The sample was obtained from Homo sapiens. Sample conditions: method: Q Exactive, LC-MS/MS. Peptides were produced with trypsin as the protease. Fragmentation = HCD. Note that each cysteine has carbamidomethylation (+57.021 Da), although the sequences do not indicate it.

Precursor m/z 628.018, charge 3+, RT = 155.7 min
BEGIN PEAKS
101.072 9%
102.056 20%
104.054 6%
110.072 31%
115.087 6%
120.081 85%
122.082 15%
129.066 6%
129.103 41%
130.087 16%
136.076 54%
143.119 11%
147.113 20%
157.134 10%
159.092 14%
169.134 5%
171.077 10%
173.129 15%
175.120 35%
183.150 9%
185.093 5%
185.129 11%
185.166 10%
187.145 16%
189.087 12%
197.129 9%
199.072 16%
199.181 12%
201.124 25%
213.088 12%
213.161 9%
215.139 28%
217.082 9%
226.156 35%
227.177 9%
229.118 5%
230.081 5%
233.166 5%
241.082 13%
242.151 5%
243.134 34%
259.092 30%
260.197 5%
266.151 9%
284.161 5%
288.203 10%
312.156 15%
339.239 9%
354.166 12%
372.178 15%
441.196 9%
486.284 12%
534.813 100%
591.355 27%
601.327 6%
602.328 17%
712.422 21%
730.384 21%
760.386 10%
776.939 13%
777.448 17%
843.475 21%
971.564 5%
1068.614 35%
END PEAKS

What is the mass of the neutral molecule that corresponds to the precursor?
The m/z less the proton mass (1.00728), all multiplied by 3, is 1881.032 Da.

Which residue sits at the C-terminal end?
R, arginine.

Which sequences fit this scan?
ESLEEILPKLQAENIR, probability 0.99

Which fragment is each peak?
  175.120 y1
  288.203 y2
  266.151 y4 2+
  602.328 y5
  730.384 y6
  843.475 y7
  971.564 y8
  486.284 y8 2+
  1068.614 y9
  534.813 y9 2+
  591.355 y10 2+
  712.422 y12 2+
  776.939 y13 2+
  217.082 b2
  199.072 b2-H2O
  312.156 b3-H2O
  441.196 b4-H2O
  102.056 a1
  189.087 a2
  339.239 internal LPK
  354.166 internal LEE-H2O
  372.178 internal LEE
  101.072 immonium Q

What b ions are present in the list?
b2.

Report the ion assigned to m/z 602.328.
You are looking at y5 at m/z 602.328, which corresponds to the last 5 residues (AENIR), charge 1+.

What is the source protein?
Long-chain fatty acid transport protein 5 (SLC27A5, Q9Y2P5), residues 233 to 248.

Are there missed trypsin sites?
1, after K9.